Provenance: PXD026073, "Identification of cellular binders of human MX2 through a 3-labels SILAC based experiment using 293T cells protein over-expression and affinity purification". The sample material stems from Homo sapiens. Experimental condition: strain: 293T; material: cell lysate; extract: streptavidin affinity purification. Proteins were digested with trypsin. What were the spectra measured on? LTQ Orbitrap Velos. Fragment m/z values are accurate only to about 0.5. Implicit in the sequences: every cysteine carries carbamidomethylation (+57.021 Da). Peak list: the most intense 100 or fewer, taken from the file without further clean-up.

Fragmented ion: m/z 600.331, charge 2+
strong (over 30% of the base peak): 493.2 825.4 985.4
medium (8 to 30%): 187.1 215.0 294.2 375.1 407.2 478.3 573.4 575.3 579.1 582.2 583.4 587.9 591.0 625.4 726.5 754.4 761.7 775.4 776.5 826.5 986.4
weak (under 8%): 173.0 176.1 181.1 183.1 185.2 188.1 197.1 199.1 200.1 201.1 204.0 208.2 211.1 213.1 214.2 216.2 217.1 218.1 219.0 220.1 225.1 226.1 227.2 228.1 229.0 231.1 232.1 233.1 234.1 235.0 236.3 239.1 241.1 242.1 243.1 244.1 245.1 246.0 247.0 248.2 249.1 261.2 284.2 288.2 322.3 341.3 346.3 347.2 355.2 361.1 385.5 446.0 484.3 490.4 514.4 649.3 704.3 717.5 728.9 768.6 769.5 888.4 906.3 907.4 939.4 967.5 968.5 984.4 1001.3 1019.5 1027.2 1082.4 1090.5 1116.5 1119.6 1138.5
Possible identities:
- TICAEFAILR(+6), probability 0.99
Elemental formula: C47[13C]6H88N14O15S
Theoretical neutral mass: 1198.6476 Da
Protein match: U5 small nuclear ribonucleoprotein 200 kDa helicase (SNRNP200, O75643)
Taxon: Homo sapiens
Measured neutral mass: 1198.647 Da
Order taken from the database: T1-I2
Matched peaks: 187.1: a2, 215.0: b2, 294.2: y2, 375.1: b3, 407.2: y3, 478.3: y4, 484.3: y8-H2O(2+), 493.2: y8(2+), 575.3: b5, 625.4: y5, 704.3: b6-H2O, 754.4: y6, 775.4: b7-H2O, 825.4: y7, 826.5: y7+i, 888.4: b8-H2O, 906.3: b8, 907.4: b8+i, 985.4: y8, 986.4: y8+i, 1019.5: b9